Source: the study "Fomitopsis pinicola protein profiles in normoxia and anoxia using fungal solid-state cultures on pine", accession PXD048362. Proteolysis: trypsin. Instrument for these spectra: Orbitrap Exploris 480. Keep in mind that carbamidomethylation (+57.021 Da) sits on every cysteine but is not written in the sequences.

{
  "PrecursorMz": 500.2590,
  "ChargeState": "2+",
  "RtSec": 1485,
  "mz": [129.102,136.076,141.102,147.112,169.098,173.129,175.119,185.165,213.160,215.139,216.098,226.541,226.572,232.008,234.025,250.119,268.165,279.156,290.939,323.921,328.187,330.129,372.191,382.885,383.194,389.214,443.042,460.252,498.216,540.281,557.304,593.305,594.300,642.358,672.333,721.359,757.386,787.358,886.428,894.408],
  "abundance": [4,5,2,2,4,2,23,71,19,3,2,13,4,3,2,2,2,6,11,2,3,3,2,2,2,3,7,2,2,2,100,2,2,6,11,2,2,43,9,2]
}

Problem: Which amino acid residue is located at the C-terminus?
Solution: R, that is, arginine.

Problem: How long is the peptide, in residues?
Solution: Residues: 9.

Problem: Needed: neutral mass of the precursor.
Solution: The calculation (m/z − 1.00728) × 2 returns 998.503 Da.

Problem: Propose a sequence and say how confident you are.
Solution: LVDDPAVDR, probability 99%

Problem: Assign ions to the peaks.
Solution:
mz,ion
141.102,int PA-CO
169.098,int PA
175.119,y1
185.165,a2
213.160,b2
268.165,int PAV
279.156,y5(2+)
328.187,b3
330.129,int VDD
372.191,y3-NH3
383.194,int DPAV
389.214,y3
460.252,y4
540.281,y5-NH3
557.304,y5
672.333,y6
787.358,y7
886.428,y8

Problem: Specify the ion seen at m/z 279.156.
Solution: The m/z 279.156 peak is y5(2+), meaning the last 5 residues (PAVDR), charge 2+.

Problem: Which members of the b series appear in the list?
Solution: b2 and b3.

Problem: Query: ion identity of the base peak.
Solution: m/z 557.304 = y5; the last 5 residues (PAVDR), charge 1+.

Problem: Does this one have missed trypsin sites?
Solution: The peptide contains none.